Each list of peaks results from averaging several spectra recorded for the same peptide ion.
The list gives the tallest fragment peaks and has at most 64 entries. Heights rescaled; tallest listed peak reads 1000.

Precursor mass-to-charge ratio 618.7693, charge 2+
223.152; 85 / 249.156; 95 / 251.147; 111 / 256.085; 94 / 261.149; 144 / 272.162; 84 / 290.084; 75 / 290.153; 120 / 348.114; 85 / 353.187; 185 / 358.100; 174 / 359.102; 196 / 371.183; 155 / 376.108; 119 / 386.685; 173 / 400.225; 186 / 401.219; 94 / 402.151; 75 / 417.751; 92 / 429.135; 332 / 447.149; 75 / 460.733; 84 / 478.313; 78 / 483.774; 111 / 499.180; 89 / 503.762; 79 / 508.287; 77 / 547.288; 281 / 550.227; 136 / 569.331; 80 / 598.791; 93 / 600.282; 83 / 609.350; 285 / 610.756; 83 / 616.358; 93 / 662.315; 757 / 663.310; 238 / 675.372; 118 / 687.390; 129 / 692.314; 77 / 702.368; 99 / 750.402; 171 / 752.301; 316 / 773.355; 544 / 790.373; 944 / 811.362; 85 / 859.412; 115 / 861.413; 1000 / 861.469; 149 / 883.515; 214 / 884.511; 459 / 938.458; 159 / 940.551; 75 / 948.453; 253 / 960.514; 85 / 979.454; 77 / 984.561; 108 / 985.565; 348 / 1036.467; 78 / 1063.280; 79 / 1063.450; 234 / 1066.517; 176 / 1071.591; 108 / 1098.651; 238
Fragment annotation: 861.413 = y7; 790.373 = y6; 662.315 = y5; 773.355 = y6-NH3; 429.135 = b4-H2O; 547.288 = y4; 948.453 = y8; 663.310 = y5 isotope; 1063.450 = y9; 400.225 = y3; 358.100 = b3-H2O; 386.685 = y6-H2O 2+; 376.108 = b3; 348.114 = a3; 272.162 = y2; 402.151 = DSAQ internal; 447.149 = b4
ID: (+42.01)-MDSAQDFQPR
ID confidence: 0.99
Mods: acetylation on the N-terminus | Chemical formula: C51H77N15O19S | Calculated monoisotopic mass: 1235.5241 Da | Matched intensity: 47% | Stretches of unproven order: P9-R10

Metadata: Source organism: Zea mays. Fragmented by CID.